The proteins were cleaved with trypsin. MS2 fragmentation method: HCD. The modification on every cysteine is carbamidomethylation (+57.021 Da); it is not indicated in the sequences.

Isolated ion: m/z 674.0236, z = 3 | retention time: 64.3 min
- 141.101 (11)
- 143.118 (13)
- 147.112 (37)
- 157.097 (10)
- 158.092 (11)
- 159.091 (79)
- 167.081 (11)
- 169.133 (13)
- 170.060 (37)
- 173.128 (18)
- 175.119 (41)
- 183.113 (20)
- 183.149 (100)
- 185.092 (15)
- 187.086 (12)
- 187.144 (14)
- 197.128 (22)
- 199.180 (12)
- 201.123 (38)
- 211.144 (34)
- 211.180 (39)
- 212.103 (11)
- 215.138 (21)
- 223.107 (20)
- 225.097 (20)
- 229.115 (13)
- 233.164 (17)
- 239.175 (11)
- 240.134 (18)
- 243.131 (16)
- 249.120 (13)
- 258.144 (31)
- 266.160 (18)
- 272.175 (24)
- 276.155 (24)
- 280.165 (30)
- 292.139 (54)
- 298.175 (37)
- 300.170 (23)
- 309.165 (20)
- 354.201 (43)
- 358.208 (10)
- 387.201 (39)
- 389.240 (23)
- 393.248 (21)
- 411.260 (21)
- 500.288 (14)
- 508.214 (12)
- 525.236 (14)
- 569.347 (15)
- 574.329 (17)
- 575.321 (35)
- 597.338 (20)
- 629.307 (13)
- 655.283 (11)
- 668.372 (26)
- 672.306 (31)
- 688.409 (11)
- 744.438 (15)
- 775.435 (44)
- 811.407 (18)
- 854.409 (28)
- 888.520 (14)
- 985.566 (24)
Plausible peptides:
#1 K(carb)HSEFISYPISLWIEK [toss-up]
#2 (carb)-KHSEFISYPISLWIEK [long shot]
Localization is not certain.
Observed mass: 2019.049 Da
Ions assigned under the best match: y1 = 147.112 | y2 = 276.155 | y3 = 389.240 | y4 = 575.321 | y5 = 688.409 | y6 = 775.435 | y7 = 888.520 | y8 = 985.566 | b2 = 309.165 | b4 = 525.236 | b5 = 672.306 | y2-H2O = 258.144 | b2-NH3 = 292.139 | b4-NH3 = 508.214 | b5-NH3 = 655.283 | b7-H2O = 854.409 | PIS-H2O internal = 280.165 | PIS internal = 298.175 | SLW internal = 387.201 | PISL internal = 411.260 | ISLW internal = 500.288 | PISLW internal = 597.338 | imm. W = 159.091